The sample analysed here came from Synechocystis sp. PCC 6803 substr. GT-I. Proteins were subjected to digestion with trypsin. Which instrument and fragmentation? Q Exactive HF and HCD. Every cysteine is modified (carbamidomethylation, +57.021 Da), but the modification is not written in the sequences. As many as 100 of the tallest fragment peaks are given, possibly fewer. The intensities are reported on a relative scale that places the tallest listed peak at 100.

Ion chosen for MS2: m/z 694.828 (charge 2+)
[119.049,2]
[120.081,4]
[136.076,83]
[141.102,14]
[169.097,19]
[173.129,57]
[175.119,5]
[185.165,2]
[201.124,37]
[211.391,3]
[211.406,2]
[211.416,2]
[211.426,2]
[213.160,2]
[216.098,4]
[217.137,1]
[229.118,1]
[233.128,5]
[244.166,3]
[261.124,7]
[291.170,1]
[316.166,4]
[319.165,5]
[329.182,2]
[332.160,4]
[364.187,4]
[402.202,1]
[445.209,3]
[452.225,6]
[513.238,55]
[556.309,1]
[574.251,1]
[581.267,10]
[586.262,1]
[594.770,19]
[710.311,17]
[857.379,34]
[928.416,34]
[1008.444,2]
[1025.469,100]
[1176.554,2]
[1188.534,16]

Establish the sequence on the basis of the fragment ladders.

The precursor, m/z 694.828 with charge state 2+, has neutral mass 1387.641 Da.

Here is the y series, read from the C-terminus and starting from water plus a proton (19.018):
y1 175.119: +156.101 = R
y3 452.225: +277.106 = a gap consistent with N + Y
y4 581.267: +129.042 = E
y5 710.311: +129.044 = E
y6 857.379: +147.068 = F
y7 928.416: +71.037 = A
y8 1025.469: +97.053 = P
y9 1188.534: +163.065 = Y
Gap from the last y ion to MH+: 200.11 = a gap consistent with L/I + S, or T + V

b ions read from the N-terminal end; the starting point is a proton (1.007):
b2 201.124: +200.117 = a gap consistent with L/I + S, or T + V
b3 364.187: +163.063 = Y

Putting the steps together: {200.117}YPAFEE{277.106}R. This is not a full sequence.

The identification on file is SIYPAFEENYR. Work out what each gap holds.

- SI: calculated 200.116, observed 200.117
- NY: calculated 277.106, observed 277.106
Whole peptide: calculated 1387.641 Da, measured 1387.641.

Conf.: 99%
Assigned peaks: 120.081 immonium F | 136.076 immonium Y | 141.102 int(PA-CO) | 169.097 int(PA) | 173.129 a2 | 175.119 y1 | 201.124 b2 | 233.128 int(YP-CO) | 261.124 int(YP) | 316.166 int(PAF) | 332.160 int(YPA) | 364.187 b3 | 445.209 int(PAFE) | 452.225 y3 | 513.238 y8^2+ | 574.251 int(PAFEE) | 581.267 y4 | 586.262 y9-NH3^2+ | 594.770 y9^2+ | 710.311 y5 | 857.379 y6 | 928.416 y7 | 1008.444 y8-NH3 | 1025.469 y8 | 1188.534 y9